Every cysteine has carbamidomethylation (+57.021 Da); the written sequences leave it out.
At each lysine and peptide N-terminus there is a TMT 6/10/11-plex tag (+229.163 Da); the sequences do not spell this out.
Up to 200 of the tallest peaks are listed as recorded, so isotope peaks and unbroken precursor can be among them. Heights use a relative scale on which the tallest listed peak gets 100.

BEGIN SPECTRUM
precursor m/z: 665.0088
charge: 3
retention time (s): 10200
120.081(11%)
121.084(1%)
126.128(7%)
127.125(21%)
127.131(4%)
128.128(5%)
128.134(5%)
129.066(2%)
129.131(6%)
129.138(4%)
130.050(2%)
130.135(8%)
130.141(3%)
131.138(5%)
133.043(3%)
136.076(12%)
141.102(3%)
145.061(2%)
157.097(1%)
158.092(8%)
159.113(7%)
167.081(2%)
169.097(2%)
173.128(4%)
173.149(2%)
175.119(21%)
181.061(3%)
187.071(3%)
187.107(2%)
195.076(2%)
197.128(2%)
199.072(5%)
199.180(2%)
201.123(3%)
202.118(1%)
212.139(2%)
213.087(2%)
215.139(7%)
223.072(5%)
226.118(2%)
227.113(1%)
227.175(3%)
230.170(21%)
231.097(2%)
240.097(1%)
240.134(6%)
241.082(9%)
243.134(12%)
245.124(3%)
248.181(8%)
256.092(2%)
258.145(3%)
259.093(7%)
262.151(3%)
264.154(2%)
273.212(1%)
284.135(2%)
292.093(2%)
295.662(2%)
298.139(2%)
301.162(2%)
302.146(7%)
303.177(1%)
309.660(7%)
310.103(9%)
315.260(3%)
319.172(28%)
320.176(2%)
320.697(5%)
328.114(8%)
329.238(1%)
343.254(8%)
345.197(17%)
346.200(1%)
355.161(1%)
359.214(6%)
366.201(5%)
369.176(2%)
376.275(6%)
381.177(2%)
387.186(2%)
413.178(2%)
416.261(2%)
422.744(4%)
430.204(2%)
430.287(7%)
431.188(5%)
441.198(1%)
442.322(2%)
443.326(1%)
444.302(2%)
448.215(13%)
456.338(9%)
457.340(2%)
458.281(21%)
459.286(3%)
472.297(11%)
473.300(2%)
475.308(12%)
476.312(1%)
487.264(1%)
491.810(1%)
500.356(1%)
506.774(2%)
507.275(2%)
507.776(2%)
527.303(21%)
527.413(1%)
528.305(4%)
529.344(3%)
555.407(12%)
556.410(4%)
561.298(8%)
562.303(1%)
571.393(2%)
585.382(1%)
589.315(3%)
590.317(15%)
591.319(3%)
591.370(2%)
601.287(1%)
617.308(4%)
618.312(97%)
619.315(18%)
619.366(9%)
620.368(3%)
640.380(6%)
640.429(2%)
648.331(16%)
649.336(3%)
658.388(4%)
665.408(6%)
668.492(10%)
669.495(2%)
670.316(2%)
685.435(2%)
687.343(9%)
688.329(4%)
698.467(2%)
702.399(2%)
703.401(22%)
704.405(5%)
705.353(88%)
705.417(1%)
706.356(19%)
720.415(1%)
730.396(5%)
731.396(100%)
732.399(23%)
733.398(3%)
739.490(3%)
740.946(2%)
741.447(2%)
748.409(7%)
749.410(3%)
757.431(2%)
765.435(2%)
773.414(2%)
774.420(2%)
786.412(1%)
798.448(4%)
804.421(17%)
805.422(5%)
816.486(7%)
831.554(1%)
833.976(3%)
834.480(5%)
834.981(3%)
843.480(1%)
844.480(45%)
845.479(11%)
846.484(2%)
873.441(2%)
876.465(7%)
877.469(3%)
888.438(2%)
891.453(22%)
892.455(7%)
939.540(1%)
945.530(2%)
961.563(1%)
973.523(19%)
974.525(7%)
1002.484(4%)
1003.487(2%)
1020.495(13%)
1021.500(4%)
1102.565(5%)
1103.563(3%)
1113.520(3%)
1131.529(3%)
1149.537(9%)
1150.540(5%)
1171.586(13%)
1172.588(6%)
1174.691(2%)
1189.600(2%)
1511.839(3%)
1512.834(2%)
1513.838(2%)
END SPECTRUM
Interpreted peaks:
ion	m/z
reporter ion	126.128
reporter ion	127.125
reporter ion	127.131
reporter ion	128.128
reporter ion	128.134
reporter ion	129.131
reporter ion	129.138
reporter ion	130.135
reporter ion	130.141
reporter ion	131.138
C(cam) immonium	133.043
int(GS)	145.061
int(VG)	157.097
y1-NH3	158.092
int(SV-CO)	159.113
int(SV-H2O)	169.097
int(SL-CO)	173.128
y1	175.119
int(EG)	187.071
int(SV)	187.107
int(LL-CO)	199.180
int(SL)	201.123
int(LE-CO)	215.139
int(LL)	227.175
whole tag	230.170
int(EE-CO)	231.097
int(GSL-H2O)	240.134
int(EE-H2O)	241.082
int(LE)	243.134
y2-NH3	245.124
int(GSL)	258.145
int(EE)	259.093
y2	262.151
y3-H2O	301.162
y3-NH3	302.146
y3	319.172
y3 isotope	320.176
b1	345.197
b1 isotope	346.200
int(GSLE)	387.186
y4-H2O	430.204
a2	430.287
y4-NH3	431.188
y4	448.215
b2	458.281
b2 isotope	459.286
y5	561.298
y5 isotope	562.303
a3	590.317
a3 isotope	591.319
b3	618.312
b3 isotope	619.315
y6	648.331
y6 isotope	649.336
y7-H2O	687.343
y7-NH3	688.329
a4	703.401
a4 isotope	704.405
y7	705.353
y7 isotope	706.356
b4	731.396
b4 isotope	732.399
b4 2nd isotope	733.398
y8-H2O	786.412
y8	804.421
y8 isotope	805.422
a5	816.486
b5	844.480
b5 isotope	845.479
b5 2nd isotope	846.484
y9-H2O	873.441
y9	891.453
y9 isotope	892.455
a6	945.530
b6	973.523
b6 isotope	974.525
y10-H2O	1002.484
y10-H2O isotope	1003.487
y10	1020.495
y10 isotope	1021.500
b7	1102.565
b7 isotope	1103.563
y11-H2O	1131.529
y11	1149.537
y11 isotope	1150.540
b8-H2O	1171.586
b8-H2O isotope	1172.588
b8	1189.600
Sequences that fit:
1. DLCLLEESVGSLEGSR - 0.99
Calculated mass: 1992.0037 Da | Share of listed intensity explained: 71% | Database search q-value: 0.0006 | Protein's organism: Homo sapiens | Specificity: one end was not made by the enzyme | Residues whose order the peaks leave open: none

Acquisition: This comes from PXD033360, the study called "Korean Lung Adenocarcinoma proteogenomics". Derived from Homo sapiens. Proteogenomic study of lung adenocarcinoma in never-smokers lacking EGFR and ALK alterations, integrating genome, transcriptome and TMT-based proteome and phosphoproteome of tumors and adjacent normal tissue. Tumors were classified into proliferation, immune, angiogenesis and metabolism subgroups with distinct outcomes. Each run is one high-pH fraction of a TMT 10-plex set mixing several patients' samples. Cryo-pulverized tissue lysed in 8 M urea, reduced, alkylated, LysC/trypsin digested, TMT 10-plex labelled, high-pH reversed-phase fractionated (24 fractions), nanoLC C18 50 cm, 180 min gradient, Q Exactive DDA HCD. Experimental condition: material: lung tissue; clinical group: never-smoker lung adenocarcinoma without EGFR or ALK alteration; extract: tryptic peptides, high-pH reversed-phase fraction, global proteome; fraction: 4. Enzyme: trypsin. Note that the data were acquired on Q Exactive with HCD fragmentation.